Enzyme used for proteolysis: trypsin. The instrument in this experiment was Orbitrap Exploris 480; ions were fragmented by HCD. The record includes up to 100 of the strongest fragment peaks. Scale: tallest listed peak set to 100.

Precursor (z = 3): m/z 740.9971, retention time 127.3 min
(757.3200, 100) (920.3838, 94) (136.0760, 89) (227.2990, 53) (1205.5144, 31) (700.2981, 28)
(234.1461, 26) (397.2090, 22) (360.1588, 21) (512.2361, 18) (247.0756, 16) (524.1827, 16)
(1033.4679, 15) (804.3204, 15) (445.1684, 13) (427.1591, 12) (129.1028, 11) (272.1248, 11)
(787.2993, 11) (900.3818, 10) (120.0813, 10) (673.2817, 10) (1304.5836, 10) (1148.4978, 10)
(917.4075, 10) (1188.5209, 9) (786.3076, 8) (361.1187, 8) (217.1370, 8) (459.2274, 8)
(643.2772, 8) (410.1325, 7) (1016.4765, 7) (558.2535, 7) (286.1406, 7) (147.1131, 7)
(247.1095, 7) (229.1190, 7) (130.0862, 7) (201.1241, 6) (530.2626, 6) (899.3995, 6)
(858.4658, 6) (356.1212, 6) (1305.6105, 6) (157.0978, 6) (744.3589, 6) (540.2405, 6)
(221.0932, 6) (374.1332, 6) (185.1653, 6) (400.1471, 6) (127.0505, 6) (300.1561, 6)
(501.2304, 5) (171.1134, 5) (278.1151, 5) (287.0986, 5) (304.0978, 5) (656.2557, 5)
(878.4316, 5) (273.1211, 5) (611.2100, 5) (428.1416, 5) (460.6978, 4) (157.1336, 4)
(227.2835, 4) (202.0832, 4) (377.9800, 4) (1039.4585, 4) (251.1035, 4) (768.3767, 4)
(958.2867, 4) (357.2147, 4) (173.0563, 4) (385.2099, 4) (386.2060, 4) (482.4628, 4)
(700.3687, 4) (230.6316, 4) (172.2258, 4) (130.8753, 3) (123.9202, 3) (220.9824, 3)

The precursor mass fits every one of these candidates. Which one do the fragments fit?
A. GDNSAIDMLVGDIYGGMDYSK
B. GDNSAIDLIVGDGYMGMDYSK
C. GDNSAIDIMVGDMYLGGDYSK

Choice A, GDNSAIDMLVGDIYGGMDYSK. Count of matched b and y ions: 23 for A, 12 for B and 17 for C.

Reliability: 99%
Explained peaks:
y1 147.1131
y2 234.1461
y3 397.2090
y4 512.2361
y5 643.2772
y6 700.2981
y7 757.3200
y8 920.3838
y8++ 460.6978
y9 1033.4679
y10 1148.4978
y11 1205.5144
y12 1304.5836
b2 173.0563
b3 287.0986
b4 374.1332
b5 445.1684
b6 558.2535
b7 673.2817
b8 804.3204
b9 917.4075
b10 1016.4765
b12 1188.5209
y1-H2O 129.1028
y1-NH3 130.0862
b4-H2O 356.1212
b5-H2O 427.1591
b5-NH3 428.1416
b6-H2O 540.2405
b7-NH3 656.2557
b8-H2O 786.3076
b8-NH3 787.2993
b9-H2O 899.3995
b9-NH3 900.3818
int(VG) 157.0978
int(ID-CO) 201.1241
int(NS) 202.0832
int(YG) 221.0932
int(ID) 229.1190
int(DM) 247.0756
int(YS) 251.1035
int(VGD) 272.1248
int(NSA) 273.1211
int(YGG) 278.1151
int(GDI) 286.1406
int(AID) 300.1561
int(GMD) 304.0978
int(IDM) 360.1588
int(GGMD) 361.1187
int(LVGD) 385.2099
int(NSAI) 386.2060
int(DMLV) 459.2274
imm Y 136.0760